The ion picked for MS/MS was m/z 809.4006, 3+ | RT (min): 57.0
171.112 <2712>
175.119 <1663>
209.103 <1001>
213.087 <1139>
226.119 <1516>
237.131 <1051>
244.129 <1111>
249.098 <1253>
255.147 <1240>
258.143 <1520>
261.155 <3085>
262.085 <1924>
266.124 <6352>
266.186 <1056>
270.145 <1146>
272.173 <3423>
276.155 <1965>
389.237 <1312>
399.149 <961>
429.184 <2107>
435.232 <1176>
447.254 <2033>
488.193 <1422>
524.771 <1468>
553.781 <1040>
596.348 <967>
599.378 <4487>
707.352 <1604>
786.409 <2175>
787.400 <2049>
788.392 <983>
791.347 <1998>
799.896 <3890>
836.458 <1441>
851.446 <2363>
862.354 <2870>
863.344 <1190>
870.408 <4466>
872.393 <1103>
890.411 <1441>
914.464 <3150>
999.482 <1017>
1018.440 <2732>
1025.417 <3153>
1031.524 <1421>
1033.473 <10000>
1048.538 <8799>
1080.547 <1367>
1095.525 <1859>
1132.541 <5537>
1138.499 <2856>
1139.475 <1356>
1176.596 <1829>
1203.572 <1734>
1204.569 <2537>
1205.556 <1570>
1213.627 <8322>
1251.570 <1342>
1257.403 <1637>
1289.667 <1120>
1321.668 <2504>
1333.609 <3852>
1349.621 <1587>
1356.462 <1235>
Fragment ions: none
Proposed peptide: unassigned

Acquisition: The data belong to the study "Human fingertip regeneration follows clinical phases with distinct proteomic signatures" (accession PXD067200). Organism of origin: Homo sapiens. The sample: material: wound fluid; clinical group: fingertip amputation wound; treatment: silicone finger cap. The digest was prepared with trypsin. Which instrument? Q Exactive HF.